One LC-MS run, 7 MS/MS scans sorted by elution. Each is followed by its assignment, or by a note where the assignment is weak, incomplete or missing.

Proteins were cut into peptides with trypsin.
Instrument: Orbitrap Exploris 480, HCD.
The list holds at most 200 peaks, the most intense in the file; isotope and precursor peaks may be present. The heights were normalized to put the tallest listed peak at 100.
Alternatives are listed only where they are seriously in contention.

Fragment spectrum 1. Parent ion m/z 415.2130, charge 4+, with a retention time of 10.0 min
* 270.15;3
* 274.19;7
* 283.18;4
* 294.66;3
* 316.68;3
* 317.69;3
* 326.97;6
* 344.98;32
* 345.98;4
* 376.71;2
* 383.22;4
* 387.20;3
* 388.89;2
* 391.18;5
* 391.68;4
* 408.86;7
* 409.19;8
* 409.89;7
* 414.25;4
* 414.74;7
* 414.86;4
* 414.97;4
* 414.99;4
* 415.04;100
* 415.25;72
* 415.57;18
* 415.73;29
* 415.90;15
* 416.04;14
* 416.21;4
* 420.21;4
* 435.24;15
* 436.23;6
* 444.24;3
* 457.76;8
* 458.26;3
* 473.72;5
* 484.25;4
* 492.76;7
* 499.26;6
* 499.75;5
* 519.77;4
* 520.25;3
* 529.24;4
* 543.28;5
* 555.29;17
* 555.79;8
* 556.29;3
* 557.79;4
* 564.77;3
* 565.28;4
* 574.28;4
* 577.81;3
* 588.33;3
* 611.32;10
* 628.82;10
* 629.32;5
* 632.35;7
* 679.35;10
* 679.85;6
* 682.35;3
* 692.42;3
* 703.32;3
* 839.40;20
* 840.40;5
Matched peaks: 420.21 (y7 2+), 484.25 (y8 2+), 499.26 (y4), 519.77 (y9 2+), 555.29 (y10 2+), 555.79 (y10 2+ isotope), 556.29 (y10 2+ 2nd isotope), 628.82 (y11 2+), 629.32 (y11 2+ isotope), 679.35 (y12 2+), 679.85 (y12 2+ isotope), 839.40 (y7), 840.40 (y7 isotope)
Sequence: SGGVTFAAKPQDHSQK 90%
Bond coverage: 7 of 15

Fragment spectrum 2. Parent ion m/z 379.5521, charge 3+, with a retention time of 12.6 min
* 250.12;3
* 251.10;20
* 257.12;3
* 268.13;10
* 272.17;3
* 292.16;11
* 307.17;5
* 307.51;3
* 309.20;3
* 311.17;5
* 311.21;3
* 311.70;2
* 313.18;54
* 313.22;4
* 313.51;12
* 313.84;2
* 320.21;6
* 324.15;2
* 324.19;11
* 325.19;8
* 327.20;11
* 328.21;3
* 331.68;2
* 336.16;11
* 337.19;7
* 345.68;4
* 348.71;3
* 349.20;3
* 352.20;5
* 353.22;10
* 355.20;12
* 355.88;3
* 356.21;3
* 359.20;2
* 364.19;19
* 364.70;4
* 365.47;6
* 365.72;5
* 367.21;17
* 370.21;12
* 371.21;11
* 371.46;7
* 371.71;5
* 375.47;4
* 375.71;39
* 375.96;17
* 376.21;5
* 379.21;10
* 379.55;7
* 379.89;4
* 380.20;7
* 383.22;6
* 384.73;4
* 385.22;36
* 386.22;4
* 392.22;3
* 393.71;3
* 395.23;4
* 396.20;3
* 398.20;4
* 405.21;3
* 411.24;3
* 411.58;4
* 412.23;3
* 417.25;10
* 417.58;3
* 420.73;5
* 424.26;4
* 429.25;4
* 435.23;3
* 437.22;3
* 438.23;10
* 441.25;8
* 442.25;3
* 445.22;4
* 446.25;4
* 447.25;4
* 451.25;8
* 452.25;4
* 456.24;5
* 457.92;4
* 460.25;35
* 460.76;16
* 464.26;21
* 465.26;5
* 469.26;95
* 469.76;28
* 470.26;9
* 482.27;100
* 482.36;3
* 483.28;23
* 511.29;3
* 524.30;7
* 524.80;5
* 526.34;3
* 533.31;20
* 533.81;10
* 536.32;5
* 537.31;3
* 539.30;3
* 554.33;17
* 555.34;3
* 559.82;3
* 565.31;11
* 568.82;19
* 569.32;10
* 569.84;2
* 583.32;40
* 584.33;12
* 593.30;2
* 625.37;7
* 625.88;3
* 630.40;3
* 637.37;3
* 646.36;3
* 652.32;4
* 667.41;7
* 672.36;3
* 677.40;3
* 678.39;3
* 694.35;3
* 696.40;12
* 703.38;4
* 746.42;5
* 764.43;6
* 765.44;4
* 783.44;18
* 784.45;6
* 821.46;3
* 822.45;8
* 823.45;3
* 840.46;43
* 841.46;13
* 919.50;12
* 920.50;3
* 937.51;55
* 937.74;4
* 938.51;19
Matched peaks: 272.17 (y2), 292.16 (y5 2+), 348.71 (y6 2+), 379.55 (precursor 3+), 379.89 (precursor 3+ isotope), 441.25 (b4), 442.25 (b4 isotope), 526.34 (a5), 536.32 (b5-H2O), 537.31 (b5-H2O isotope), 554.33 (b5), 555.34 (b5 isotope), 565.31 (y5-H2O), 568.82 (precursor 2+), 569.32 (precursor 2+ isotope), 583.32 (y5), 584.33 (y5 isotope), 678.39 (y6-H2O), 696.40 (y6)
Sequence: QLAQLPVDPR 70%

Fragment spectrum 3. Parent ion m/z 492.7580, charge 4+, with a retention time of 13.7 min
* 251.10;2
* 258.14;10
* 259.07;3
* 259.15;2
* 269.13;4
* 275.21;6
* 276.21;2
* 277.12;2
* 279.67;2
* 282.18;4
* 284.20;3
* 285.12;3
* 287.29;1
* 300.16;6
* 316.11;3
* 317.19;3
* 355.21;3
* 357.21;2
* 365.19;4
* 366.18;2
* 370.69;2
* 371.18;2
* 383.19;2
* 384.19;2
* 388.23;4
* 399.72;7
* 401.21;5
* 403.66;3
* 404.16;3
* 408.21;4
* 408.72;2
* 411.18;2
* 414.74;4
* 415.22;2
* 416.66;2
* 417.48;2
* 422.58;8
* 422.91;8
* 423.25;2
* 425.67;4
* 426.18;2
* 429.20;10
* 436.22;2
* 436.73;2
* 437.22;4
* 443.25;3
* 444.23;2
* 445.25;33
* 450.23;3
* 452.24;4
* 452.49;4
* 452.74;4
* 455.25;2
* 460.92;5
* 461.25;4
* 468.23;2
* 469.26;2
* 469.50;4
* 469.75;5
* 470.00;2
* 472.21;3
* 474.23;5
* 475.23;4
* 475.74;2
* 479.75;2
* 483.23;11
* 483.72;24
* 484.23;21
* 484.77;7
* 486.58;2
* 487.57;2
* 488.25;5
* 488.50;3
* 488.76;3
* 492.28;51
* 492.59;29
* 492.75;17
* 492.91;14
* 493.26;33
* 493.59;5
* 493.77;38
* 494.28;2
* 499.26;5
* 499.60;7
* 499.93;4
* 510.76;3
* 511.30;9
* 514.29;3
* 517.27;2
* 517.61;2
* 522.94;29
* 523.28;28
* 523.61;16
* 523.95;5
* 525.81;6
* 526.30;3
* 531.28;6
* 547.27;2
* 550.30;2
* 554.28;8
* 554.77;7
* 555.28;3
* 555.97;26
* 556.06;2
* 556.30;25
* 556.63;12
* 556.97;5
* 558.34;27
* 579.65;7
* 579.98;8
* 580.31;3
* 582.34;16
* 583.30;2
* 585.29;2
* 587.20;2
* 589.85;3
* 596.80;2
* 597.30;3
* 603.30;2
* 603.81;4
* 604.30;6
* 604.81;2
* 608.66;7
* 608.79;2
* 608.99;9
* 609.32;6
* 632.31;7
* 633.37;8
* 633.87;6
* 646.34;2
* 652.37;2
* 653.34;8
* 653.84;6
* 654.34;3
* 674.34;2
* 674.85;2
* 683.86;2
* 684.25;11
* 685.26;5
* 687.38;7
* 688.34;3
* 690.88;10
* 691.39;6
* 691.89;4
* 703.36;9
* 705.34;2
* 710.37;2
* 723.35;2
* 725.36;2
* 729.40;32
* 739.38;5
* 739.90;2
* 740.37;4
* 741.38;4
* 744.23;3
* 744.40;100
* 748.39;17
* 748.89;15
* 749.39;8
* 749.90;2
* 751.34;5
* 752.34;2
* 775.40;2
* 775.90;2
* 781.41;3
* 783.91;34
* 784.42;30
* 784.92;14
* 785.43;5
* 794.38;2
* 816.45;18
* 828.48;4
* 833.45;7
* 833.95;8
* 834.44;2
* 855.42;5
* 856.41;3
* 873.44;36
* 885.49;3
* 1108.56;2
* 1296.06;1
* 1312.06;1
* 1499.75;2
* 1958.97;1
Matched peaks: 258.14 (internal SAV), 259.15 (internal SAV isotope), 285.12 (b4-H2O), 411.18 (internal IHC(+57.02)), 422.58 (y10 3+), 422.91 (y10 3+ isotope), 423.25 (y10 3+ 2nd isotope), 460.92 (y11 3+), 461.25 (y11 3+ isotope), 469.26 (y7 2+), 472.21 (y3), 488.25 (precursor-H2O 4+), 488.50 (precursor-NH3 4+), 499.26 (y12 3+), 499.60 (y12 3+ isotope), 499.93 (y12 3+ 2nd isotope), 522.94 (y13 3+), 523.28 (y13 3+ isotope), 523.61 (y13 3+ 2nd isotope), 523.95 (y13 3+ 3rd isotope), 525.81 (y8 2+), 526.30 (y8 2+ isotope), 555.97 (y14 3+), 556.30 (y14 3+ isotope), 556.63 (y14 3+ 2nd isotope), 556.97 (y14 3+ 3rd isotope), 579.65 (y15 3+), 579.98 (y15 3+ isotope), 580.31 (y15 3+ 2nd isotope), 585.29 (y4), 589.85 (y9 2+), 608.66 (y16 3+), 608.99 (y16 3+ isotope), 609.32 (y16 3+ 2nd isotope), 633.37 (y10 2+), 633.87 (y10 2+ isotope), 683.86 (b14-NH3 2+), 690.88 (y11 2+), 739.38 (y12-H2O 2+), 739.90 (b15-H2O 2+), 748.39 (y12 2+), 748.89 (y12 2+ isotope), 749.39 (y12 2+ 2nd isotope), 749.90 (y12 2+ 3rd isotope), 775.40 (y13-NH3 2+), 775.90 (y13-NH3 2+ isotope), 781.41 (y6), 783.91 (y13 2+), 784.42 (y13 2+ isotope), 784.92 (y13 2+ 2nd isotope), 785.43 (y13 2+ 3rd isotope), 833.45 (y14 2+), 833.95 (y14 2+ isotope)
Sequence: GSSAVADDSKLRPVIHC(+57.02)R 99%
Bond coverage: 13 of 17

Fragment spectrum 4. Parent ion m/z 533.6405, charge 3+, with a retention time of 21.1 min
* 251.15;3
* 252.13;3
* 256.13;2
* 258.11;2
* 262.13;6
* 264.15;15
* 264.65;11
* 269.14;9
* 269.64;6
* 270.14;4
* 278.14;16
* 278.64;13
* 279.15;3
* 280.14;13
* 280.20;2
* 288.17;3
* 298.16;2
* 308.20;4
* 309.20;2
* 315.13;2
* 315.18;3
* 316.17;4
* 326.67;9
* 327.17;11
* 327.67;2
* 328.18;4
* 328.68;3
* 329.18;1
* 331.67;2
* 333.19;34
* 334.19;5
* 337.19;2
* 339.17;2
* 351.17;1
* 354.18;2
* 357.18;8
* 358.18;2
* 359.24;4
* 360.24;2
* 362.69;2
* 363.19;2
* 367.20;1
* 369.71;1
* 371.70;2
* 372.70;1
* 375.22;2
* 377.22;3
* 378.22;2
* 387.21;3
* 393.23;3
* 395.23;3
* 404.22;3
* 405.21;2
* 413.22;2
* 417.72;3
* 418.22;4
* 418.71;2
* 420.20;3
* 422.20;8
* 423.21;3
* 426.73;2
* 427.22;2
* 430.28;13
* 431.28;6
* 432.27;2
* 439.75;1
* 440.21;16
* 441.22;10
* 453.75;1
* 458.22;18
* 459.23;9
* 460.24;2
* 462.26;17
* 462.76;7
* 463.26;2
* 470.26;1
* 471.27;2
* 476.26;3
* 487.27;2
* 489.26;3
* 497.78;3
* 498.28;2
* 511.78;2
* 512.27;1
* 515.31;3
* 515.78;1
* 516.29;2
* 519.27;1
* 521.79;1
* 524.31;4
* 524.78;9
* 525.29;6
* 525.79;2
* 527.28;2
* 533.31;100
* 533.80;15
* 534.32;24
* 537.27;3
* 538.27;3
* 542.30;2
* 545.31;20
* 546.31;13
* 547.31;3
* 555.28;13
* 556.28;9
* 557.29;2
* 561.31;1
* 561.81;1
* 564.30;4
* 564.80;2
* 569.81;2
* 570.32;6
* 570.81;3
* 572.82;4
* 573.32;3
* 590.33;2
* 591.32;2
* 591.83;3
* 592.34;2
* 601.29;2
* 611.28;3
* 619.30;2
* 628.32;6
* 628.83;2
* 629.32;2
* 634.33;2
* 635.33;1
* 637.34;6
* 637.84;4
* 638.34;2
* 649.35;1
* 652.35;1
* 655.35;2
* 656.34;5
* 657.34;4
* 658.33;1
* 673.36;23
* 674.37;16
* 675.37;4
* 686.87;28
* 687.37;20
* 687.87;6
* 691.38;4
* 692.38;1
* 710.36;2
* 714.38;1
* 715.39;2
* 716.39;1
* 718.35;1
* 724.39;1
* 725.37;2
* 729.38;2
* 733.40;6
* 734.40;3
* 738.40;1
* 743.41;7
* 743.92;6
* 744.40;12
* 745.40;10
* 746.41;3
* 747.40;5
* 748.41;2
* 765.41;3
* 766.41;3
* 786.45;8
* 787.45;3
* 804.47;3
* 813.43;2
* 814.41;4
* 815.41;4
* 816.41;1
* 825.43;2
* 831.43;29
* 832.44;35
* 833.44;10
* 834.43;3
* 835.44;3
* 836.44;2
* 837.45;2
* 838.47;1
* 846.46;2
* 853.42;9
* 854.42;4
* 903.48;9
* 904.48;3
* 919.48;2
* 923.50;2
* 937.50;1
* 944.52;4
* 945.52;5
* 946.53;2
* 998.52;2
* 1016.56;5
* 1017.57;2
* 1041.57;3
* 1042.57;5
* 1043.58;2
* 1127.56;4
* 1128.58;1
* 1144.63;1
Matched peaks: 375.22 (y3), 564.30 (y10-NH3 2+), 564.80 (y10-NH3 2+ isotope), 572.82 (y10 2+), 573.32 (y10 2+ isotope), 601.29 (y5-H2O), 637.34 (y11 2+), 637.84 (y11 2+ isotope), 638.34 (y11 2+ 2nd isotope), 686.87 (y12 2+), 687.37 (y12 2+ isotope), 687.87 (y12 2+ 2nd isotope), 729.38 (y6-H2O), 743.41 (y13 2+), 743.92 (y13 2+ isotope), 747.40 (y6), 846.46 (y7), 903.48 (y8), 904.48 (y8 isotope), 1016.56 (y9), 1017.57 (y9 isotope)
Sequence: IIVEQLGVKEDEVK 90%
Bond coverage: 9 of 13

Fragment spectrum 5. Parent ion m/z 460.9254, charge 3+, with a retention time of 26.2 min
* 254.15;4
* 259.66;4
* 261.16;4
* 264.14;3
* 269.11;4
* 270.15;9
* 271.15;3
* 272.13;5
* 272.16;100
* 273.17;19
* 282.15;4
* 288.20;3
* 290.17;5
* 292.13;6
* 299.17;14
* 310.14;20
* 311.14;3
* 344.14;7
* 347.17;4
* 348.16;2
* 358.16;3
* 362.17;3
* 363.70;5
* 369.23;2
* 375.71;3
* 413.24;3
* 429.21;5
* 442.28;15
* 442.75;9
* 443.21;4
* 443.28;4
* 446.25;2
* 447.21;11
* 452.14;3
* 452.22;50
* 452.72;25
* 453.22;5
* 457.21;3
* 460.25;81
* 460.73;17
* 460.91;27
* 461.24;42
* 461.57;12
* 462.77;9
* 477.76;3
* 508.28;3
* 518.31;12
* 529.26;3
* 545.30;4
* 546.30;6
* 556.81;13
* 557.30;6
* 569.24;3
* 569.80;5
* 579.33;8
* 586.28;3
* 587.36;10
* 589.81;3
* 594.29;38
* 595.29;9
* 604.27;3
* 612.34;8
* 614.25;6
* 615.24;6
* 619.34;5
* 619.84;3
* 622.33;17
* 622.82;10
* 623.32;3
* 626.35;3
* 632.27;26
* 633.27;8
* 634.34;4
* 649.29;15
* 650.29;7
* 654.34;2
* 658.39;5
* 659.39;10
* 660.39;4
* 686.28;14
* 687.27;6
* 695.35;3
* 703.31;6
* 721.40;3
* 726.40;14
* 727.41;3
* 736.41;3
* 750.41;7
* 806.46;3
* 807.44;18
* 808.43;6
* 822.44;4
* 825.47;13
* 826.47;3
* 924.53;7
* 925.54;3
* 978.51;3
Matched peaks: 290.17 (y5 2+), 358.16 (b3), 363.70 (y6 2+), 413.24 (y7 2+), 462.77 (y8 2+), 579.33 (y5), 634.34 (y11 2+), 726.40 (y6), 727.41 (y6 isotope), 825.47 (y7), 826.47 (y7 isotope), 924.53 (y8), 925.54 (y8 isotope)
Sequence: IDEVVVFHPLGR 90%
Bond coverage: 6 of 11

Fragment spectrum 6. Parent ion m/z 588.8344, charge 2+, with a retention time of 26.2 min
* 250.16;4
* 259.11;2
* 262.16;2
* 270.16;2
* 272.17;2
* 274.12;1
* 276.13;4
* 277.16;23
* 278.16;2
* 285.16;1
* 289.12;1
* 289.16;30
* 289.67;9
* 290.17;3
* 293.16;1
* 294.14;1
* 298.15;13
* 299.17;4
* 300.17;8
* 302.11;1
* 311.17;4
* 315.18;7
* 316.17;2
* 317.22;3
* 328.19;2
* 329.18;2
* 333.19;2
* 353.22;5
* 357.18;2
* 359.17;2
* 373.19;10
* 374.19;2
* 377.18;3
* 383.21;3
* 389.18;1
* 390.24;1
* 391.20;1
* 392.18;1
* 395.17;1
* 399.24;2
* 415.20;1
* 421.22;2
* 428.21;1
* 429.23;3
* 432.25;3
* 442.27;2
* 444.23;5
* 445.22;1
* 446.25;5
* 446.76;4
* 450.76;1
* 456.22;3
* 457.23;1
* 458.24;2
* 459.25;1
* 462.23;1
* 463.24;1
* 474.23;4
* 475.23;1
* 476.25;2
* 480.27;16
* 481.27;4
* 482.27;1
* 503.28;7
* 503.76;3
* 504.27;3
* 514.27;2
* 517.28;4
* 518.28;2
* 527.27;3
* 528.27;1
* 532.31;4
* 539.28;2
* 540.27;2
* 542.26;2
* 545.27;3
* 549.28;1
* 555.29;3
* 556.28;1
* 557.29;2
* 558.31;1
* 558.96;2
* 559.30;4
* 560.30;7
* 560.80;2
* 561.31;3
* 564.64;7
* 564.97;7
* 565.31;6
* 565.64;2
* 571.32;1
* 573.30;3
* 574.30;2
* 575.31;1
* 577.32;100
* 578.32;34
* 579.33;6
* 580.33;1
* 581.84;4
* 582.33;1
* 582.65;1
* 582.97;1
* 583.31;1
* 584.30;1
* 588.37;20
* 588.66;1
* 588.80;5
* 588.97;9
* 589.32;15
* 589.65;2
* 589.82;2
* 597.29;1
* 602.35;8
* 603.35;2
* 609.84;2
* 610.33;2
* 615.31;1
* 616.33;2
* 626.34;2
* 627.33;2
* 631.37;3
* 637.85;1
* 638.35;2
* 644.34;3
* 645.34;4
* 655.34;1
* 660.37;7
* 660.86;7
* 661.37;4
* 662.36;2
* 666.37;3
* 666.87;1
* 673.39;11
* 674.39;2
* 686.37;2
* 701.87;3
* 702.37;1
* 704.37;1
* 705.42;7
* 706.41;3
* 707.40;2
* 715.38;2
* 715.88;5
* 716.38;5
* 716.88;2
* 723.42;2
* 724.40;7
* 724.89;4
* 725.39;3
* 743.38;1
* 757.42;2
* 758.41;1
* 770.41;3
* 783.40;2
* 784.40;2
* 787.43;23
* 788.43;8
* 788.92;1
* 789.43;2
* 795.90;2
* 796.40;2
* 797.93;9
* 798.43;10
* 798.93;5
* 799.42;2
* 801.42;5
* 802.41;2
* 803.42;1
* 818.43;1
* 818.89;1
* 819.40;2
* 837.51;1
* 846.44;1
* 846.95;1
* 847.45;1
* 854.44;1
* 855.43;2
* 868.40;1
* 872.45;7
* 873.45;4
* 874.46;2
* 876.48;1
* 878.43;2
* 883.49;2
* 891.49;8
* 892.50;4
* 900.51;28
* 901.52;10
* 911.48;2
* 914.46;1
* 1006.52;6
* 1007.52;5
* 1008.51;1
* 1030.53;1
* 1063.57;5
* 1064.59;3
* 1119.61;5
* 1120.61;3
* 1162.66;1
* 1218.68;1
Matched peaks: 277.16 (b2), 278.16 (b2 isotope), 285.16 (internal NAV), 317.22 (y3), 328.19 (y7-H2O 2+), 357.18 (internal AVAD), 390.24 (b3), 391.20 (internal YLN), 432.25 (y4), 450.76 (y9 2+), 462.23 (internal YLNA), 503.28 (y5), 575.31 (b5), 602.35 (y6), 603.35 (y6 isotope), 673.39 (y7), 674.39 (y7 isotope), 770.41 (y8-NH3), 787.43 (y8), 788.43 (y8 isotope), 883.49 (y9-NH3), 900.51 (y9), 901.52 (y9 isotope), 914.46 (b9-NH3), 1063.57 (y10)
Sequence: LYLNAVADAVK 99%
Bond coverage: 8 of 10
Likely also present: APFQTVLDWKPPHAR (3+), giving 316.17 (b3), 383.21 (y3), 444.23 (b4), 480.27 (y4), 545.27 (b5), 577.32 (y5), 644.34 (b6), 705.42 (y6), 757.42 (b7), 872.45 (b8), 891.49 (y7), 1006.52 (y8), 1119.61 (y9)

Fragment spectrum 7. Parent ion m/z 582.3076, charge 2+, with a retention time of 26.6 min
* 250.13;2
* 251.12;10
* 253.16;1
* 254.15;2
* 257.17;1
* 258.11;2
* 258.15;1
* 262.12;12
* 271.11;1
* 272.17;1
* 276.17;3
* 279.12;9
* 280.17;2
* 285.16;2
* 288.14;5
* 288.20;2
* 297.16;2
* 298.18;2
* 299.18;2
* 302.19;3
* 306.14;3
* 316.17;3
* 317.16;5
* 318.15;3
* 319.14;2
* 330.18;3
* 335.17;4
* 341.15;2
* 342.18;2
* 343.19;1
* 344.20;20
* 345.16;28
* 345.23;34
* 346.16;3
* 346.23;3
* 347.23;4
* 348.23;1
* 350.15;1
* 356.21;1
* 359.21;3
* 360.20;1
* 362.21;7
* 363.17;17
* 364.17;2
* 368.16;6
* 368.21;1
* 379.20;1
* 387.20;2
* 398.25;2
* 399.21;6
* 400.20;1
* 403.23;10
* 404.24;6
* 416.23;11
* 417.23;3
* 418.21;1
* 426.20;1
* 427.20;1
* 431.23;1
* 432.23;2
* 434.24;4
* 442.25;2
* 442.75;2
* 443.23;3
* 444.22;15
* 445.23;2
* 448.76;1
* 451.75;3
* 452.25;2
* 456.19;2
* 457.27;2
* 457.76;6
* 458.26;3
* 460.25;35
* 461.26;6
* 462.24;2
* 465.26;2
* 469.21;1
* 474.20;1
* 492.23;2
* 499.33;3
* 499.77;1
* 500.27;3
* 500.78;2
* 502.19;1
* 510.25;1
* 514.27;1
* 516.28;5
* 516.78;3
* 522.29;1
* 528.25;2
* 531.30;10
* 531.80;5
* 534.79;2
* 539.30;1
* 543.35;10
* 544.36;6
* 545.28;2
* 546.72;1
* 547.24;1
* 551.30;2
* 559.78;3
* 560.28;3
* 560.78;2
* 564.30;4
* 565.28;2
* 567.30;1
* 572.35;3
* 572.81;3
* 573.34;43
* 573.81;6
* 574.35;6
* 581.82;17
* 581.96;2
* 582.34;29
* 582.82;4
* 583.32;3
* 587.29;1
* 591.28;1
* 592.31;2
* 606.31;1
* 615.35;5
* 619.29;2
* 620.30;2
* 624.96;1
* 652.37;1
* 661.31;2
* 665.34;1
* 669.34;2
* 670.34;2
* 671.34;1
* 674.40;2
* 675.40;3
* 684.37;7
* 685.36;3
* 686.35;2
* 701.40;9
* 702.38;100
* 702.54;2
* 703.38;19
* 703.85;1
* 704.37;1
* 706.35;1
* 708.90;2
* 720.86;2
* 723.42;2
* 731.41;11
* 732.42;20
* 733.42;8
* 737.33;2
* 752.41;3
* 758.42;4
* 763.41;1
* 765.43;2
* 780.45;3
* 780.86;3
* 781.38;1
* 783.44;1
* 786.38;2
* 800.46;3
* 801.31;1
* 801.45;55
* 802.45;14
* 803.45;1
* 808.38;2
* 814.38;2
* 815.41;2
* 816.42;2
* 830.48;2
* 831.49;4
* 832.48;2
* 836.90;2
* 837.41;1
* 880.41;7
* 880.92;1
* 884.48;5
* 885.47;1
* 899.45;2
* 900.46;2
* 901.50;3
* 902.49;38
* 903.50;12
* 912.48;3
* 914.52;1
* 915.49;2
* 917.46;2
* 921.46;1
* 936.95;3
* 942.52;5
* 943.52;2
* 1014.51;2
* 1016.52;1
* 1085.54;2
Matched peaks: 288.20 (y2), 403.23 (y3), 442.25 (y8-H2O 2+), 442.75 (y8-H2O 2+ isotope), 499.77 (y9-H2O 2+), 573.34 (y5), 574.35 (y5 isotope), 591.28 (b5), 684.37 (y6-NH3), 701.40 (y6), 783.44 (y7-NH3), 800.46 (y7), 884.48 (y8-NH3), 901.50 (y8)
Sequence: FDTVQVADIR 90%
Bond coverage: 6 of 9